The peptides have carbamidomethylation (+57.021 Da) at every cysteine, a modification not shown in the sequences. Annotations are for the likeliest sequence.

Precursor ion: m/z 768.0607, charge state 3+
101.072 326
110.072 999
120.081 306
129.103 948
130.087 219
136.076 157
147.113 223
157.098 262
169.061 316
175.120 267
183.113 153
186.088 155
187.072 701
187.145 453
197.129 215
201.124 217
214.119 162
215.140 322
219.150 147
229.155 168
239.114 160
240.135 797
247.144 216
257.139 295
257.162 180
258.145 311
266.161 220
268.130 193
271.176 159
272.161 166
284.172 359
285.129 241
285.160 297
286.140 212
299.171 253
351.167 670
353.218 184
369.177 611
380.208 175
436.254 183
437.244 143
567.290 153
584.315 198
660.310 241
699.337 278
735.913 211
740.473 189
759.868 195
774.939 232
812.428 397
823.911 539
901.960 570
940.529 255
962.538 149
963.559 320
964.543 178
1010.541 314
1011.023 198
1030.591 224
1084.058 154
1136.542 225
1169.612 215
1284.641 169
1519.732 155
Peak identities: 101.07 (imm Q); 110.07 (imm H); 120.08 (imm F); 129.10 (y(1)-H2O); 130.09 (y(1)-NH3); 147.11 (y(1)); 157.10 (int. GV); 169.06 (b(2)-H2O); 183.11 (int. VT-H2O); 187.07 (b(2)); 187.15 (int. TL-CO); 197.13 (int. TL-H2O); 201.12 (int. VT); 214.12 (int. GVG); 215.14 (int. TL); 239.11 (int. TH); 257.16 (int. QK); 258.15 (a(3)); 266.16 (y(2)-H2O); 268.13 (b(3)-H2O); 272.16 (int. TLG); 284.17 (y(2)); 286.14 (b(3)); 369.18 (b(4)-H2O); 567.29 (y(5)-NH3); 584.32 (y(5)); 699.34 (y(6)); 812.43 (y(7)); 823.91 (y(15)++); 901.96 (y(17)++); 940.53 (y(8)); 1169.61 (y(10)); 1284.64 (y(11))
First choice: EGVTLGVGASFDTQKLDQATHK, probability 0.99
Formula: C99H160N28O35
Monoisotopic mass: 2301.1601 Da
Intensity explained: 60%
Cleavages seen: 12 of 21
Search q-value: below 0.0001
Species: Neurospora crassa
Measured neutral mass: 2301.160 Da
Residues whose order the peaks leave open: E1-G2, T4-L5, G6-V7, G8-F11, T13-Q14, Q18-T20

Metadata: The sample analysed here came from Neurospora crassa. Experimental condition: strain: FGSC 2489; genotype: wild type; medium: Vogel's salts, pre-grown on 2% sucrose; treatment: cellobiose; dose: 0.5%; time: 2 minute. Enzyme used for proteolysis: trypsin. Which instrument? Q Exactive.